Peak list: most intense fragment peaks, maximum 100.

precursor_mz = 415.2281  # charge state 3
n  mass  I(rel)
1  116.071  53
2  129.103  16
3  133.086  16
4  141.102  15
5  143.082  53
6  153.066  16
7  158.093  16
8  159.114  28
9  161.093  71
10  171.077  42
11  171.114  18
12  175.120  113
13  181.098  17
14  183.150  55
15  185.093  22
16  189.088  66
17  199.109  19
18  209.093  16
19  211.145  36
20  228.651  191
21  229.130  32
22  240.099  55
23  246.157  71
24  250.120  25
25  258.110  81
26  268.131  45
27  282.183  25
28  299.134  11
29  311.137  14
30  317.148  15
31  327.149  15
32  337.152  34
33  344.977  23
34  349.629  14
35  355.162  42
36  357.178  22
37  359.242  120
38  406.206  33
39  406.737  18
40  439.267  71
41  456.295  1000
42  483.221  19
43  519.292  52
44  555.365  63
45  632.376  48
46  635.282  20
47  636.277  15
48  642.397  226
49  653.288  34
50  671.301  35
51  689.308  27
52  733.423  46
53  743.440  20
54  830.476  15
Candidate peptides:
- TSQPSTSVPLAR: very strong, 99%
Intensity explained: 74% | Protein: Probable guanine nucleotide exchange factor MCF2L2 (MCF2L2, Q86YR7) | Location: 552-563 | Species: Homo sapiens | Measured neutral mass: 1242.662 Da | Residues whose order the peaks leave open: T1-S2
Fragment assignments:
- 456.295: y4
- 642.397: y6
- 228.651: y4++
- 359.242: y3
- 175.120: y1
- 161.093: a2
- 246.157: y2
- 439.267: y4-NH3
- 189.088: b2
- 555.365: y5
- 183.150: PL-CO internal
- 519.292: y10-H2O++
- 171.077: b2-H2O
- 211.145: PL internal
- 671.301: b7-H2O
- 229.130: y2-NH3
- 689.308: b7
- 282.183: PLA internal
- 185.093: PS internal
- 743.440: y7
- 483.221: b5-H2O
- 406.737: y8-H2O++
- 158.093: y1-NH3
- 830.476: y8
- 317.148: b3
- 299.134: b3-H2O

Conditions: Species: Homo sapiens. The protease here was trypsin. MS2 fragmentation method: HCD.